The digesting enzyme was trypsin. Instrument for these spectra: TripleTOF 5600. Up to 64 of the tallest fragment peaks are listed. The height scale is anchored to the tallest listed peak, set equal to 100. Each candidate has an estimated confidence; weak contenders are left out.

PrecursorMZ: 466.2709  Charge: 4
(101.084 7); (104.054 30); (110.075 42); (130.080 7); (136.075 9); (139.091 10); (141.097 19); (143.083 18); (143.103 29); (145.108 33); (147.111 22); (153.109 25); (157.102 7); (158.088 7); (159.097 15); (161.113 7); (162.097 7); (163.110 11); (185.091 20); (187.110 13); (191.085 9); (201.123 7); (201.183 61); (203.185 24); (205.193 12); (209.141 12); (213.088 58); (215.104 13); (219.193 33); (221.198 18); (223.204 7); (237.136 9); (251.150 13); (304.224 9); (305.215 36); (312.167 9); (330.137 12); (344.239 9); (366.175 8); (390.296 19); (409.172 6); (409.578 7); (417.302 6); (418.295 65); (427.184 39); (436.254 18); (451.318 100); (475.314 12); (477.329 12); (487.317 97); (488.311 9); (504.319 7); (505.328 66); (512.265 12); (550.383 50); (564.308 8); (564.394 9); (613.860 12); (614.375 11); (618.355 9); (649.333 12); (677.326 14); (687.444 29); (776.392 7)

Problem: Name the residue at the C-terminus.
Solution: K = lysine.

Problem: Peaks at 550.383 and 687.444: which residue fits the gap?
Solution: The residue matching the gap of 137.061 is histidine (H), residue mass 137.059.

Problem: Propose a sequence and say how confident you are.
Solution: [iTRAQ8plex]-ISMPDVDLHVK[iTRAQ8plex] 0.99

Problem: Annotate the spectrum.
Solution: y1 (451.318); b2-H2O (487.317); b2 (505.328); b1 (418.295); y2 (550.383); PDVD internal (427.184); intact tag (305.215); M immonium (104.054); y3 (687.444); a1 (390.296); PDVDLH internal (677.326); a2 (477.329); y8++ (613.860); b3-H2O (618.355); DLH internal (366.175); y8+++ (409.578)

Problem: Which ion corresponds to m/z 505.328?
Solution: m/z 505.328 corresponds to b2, i.e. the first 2 residues (IS), charge 1+.